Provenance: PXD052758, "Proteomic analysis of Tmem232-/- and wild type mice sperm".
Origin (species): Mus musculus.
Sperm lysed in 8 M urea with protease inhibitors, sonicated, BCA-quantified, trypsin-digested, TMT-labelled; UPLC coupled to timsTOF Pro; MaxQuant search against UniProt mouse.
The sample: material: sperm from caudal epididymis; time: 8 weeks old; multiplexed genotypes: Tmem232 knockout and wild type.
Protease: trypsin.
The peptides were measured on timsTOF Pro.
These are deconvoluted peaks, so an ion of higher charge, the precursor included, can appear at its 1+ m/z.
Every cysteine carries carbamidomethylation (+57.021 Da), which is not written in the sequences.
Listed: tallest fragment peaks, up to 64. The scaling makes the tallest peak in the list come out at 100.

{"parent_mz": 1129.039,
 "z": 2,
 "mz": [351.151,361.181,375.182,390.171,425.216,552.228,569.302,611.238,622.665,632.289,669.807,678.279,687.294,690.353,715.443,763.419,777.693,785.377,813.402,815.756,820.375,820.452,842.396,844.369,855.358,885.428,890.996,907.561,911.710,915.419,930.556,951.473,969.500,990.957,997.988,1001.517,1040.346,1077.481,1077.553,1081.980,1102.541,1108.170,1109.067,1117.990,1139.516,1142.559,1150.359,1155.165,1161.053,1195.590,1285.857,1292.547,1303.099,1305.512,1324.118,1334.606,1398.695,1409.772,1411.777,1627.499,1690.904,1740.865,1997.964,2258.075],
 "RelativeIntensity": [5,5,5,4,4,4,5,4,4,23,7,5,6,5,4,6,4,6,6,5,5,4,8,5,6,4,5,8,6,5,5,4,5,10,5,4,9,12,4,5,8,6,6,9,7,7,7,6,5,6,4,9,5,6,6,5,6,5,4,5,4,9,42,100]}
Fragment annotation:
632.289	b5
813.402	y15^2
820.375	y8
990.957	y18-NH3^2
1139.516	y11
1997.964	y18
Assignment: VCPFQPILYGDFMSPGSDVK (weak, 60%)
Measured neutral mass: 2256.063 Da